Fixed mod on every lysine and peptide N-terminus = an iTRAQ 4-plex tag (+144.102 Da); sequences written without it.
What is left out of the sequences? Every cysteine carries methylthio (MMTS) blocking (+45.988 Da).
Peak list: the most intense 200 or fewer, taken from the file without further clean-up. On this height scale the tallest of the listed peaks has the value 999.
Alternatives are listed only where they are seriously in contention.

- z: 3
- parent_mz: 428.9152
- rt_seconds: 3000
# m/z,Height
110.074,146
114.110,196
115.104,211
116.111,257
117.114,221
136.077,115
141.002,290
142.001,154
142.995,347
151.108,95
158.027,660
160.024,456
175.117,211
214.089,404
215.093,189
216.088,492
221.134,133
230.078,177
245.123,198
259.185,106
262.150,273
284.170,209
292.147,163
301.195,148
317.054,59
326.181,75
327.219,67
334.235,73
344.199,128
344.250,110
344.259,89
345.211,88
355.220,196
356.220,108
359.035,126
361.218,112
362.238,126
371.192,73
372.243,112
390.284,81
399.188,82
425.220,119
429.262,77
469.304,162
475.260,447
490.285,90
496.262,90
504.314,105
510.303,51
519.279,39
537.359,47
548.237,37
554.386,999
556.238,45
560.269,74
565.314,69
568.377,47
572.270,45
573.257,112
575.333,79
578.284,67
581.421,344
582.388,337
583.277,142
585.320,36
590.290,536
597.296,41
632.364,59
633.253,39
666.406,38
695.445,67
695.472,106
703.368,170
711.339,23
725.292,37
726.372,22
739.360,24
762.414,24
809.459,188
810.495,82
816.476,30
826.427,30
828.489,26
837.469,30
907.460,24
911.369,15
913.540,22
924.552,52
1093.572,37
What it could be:
  RAPLLDNVSR - almost certain, 99%
Mods: only the fixed ones | Calculated monoisotopic mass: 1283.7432 Da | Error: -15.1 ppm | Backbone bonds with an ion: 9 of 9 | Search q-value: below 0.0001 | Protein: Isochorismatase family protein (DN052_15125, A0A2W1K017) | Position in protein: 28-37 | Measured neutral mass: 1283.724 Da
Labelled peaks:
- 175.12: y1+
- 262.15: y2+
- 361.22: y3+
- 475.26: y4+
- 590.29: y5+
- 703.37: y6+
- 151.11: b1++
- 372.24: b2+
- 469.30: b3+
- 582.39: b4+
- 695.47: b5+
- 810.50: b6+
- 924.55: b7+
- 245.12: y2-NH3+
- 344.20: y3-NH3+
- 572.27: y5-H2O+
- 573.26: y5-NH3+
- 355.22: b2-NH3+
- 344.25: a2+
- 554.39: a4+
- 114.11: reporter ion
- 115.10: reporter ion
- 116.11: reporter ion
- 117.11: reporter ion

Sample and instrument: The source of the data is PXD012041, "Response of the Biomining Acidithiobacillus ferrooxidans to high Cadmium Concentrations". Biological source: Acidithiobacillus ferrooxidans ATCC 53993. Cells washed, sonicated; proteins precipitated, reduced (TCEP), alkylated (MMTS), trypsin-digested, iTRAQ 4-plex labelled (114 control, 115 adapted 100 mM CdSO4, 116 75 mM CdSO4 shock), pooled; nanoLC C18 250 min gradient, TripleTOF 5600 IDA. Sample details: strain: ATCC 53993; material: cells; itraq mix: control (114), adapted to 100 mM CdSO4 (115), 60 min shock in 75 mM CdSO4 (116). Peptides were produced with trypsin as the protease. Instrument of acquisition: TripleTOF 5600.